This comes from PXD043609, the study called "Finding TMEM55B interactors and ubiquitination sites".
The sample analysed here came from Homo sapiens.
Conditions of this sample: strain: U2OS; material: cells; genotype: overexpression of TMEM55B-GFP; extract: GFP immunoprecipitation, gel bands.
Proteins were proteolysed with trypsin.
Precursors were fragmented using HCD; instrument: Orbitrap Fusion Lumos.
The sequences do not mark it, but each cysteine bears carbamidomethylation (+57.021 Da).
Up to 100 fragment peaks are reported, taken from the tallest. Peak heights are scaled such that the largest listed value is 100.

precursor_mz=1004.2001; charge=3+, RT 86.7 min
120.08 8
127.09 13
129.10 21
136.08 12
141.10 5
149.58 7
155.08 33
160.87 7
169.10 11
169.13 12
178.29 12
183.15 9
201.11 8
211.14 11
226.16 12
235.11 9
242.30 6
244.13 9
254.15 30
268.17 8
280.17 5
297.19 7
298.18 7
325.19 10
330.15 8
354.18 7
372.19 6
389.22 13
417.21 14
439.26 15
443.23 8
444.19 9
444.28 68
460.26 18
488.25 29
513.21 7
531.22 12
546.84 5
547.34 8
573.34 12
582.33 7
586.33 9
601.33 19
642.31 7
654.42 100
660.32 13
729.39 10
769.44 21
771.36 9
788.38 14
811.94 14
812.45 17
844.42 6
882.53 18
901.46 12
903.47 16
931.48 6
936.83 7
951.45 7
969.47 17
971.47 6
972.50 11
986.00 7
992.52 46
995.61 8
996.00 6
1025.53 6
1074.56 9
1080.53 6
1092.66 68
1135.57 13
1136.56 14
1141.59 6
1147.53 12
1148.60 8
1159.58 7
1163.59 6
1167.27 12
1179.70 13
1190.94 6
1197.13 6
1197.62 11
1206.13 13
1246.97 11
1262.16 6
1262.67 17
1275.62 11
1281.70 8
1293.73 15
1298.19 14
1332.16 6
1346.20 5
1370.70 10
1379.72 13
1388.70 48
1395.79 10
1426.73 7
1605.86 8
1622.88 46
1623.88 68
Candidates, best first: {"GPVYALQDSTDKIPMTNSPLLDPLPSLK": "99%"}
Calculated monoisotopic mass: 3009.5733 Da; Precursor error: +1.7 ppm; Share of listed intensity explained: 63%; Organism: Homo sapiens
Ion assignments:
  127.09 a(2)
  129.10 y(1)-H2O
  136.08 Y immonium
  155.08 b(2)
  183.15 int. IP-CO
  211.14 int. IP
  226.16 a(3)
  235.11 int. YA
  244.13 int. DK
  254.15 b(3)
  280.17 int. SPL-H2O
  298.18 int. SPL
  330.15 int. PMT
  389.22 a(4)
  417.21 b(4)
  439.26 int. PLLD
  443.23 int. IPMT
  444.19 int. PMTN
  444.28 y(4)
  460.26 a(5)
  488.25 b(5)
  531.22 int. PMTNS
  546.84 y(10)^2
  573.34 a(6)
  601.33 b(6)
  654.42 y(6)
  729.39 b(7)
  769.44 y(7)
  811.94 y(15)^2
  812.45 y(15)^2 iso1
  844.42 b(8)
  882.53 y(8)
  951.45 b(18)-NH3^2
  995.61 y(9)
  1092.66 y(10)
  1141.59 y(21)^2
  1147.53 b(11)
  1179.70 y(11)
  1262.16 y(23)^2
  1275.62 b(12)
  1293.73 y(12)
  1370.70 b(13)-H2O
  1388.70 b(13)
  1605.86 y(15)-NH3
  1622.88 y(15)
  1623.88 y(15) iso1